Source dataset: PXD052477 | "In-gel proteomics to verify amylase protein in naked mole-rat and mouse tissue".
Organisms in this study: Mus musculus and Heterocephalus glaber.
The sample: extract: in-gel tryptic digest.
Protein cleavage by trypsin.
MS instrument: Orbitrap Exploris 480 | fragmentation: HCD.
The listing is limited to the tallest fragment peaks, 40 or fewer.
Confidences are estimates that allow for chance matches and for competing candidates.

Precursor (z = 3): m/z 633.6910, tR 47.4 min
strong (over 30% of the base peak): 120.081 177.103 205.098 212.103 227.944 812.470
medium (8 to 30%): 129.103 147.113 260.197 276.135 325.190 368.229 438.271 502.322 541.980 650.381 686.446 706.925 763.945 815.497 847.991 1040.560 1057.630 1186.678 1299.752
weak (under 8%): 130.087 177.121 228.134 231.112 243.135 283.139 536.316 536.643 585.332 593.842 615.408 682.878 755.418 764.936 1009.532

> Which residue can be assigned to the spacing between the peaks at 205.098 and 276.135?
Delta = 71.037; match: alanine (A) (residue mass 71.037).

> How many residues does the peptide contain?
A total of 17 residues.

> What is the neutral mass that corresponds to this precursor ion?
1898.051 Da. Working: subtract the proton mass 1.00728 from the m/z, then multiply by 3.

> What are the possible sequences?
GFAPNILENKEALELLK
Confidence: confident

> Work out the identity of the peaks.
y1 147.11
y2 260.20
y4 502.32
y5 615.41
y6 686.45
y7 815.50
y9 1057.63
y10 1186.68
y10^2+ 593.84
y11 1299.75
y11^2+ 650.38
y12^2+ 706.93
y13^2+ 763.95
y14^2+ 812.47
y14^3+ 541.98
y15^2+ 847.99
b2 205.10
b3 276.14
y1-H2O 129.10
y1-NH3 130.09
y10-NH3^2+ 585.33
a2 177.10
internal PN 212.10
internal NI 228.13
internal LE 243.14
internal APN 283.14
internal PNI 325.19
internal PNIL 438.27
immonium F 120.08